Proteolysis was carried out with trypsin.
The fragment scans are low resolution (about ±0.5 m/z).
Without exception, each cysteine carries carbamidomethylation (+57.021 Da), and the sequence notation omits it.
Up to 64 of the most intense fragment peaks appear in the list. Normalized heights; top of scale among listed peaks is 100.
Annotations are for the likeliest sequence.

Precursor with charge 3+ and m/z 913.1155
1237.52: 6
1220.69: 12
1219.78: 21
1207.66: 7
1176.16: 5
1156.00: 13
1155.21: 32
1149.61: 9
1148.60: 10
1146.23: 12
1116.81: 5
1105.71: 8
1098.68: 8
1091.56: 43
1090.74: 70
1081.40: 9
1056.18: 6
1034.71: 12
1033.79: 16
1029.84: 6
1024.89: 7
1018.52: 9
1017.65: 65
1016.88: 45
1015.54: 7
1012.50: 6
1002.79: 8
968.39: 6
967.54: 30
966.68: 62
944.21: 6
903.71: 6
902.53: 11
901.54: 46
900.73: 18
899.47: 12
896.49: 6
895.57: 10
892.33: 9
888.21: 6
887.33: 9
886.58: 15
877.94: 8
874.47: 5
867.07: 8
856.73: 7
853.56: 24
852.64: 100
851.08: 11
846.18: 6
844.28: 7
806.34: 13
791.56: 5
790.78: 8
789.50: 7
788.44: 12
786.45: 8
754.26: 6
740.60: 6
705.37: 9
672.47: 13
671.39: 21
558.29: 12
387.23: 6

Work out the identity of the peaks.
387.23 = y3 +PDR, 671.39 = y6 +GNI, 786.45 = y7 +D, 899.47 = y8 +L, 1012.50 = y9 +I, 1149.61 = y10 +H, 852.64 = y15^2, 966.68 = y17^2 +ID, 1016.88 = y18^2 +T, 1090.74 = y19^2 +F, 1155.21 = y20^2 +E, 1219.78 = y21^2 +E, 558.29 = b5, 705.37 = b6 +F, 806.34 = b7 +T, 1176.16 = b21^2, 1146.23 = y20-18^2, 788.44 = b7-18, 789.50 = b7-18+i

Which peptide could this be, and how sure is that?
GLEEEFTIDPQEISHILDGNIPDR (99%)

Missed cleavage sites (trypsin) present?
None were missed.

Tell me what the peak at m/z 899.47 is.
Assignment for m/z 899.47: y8, i.e. the last 8 residues (LDGNIPDR), charge 1+.

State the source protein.
Interferon-induced protein 44-like protein (CGI_10014532, K1R5Z7), residues 312 to 335.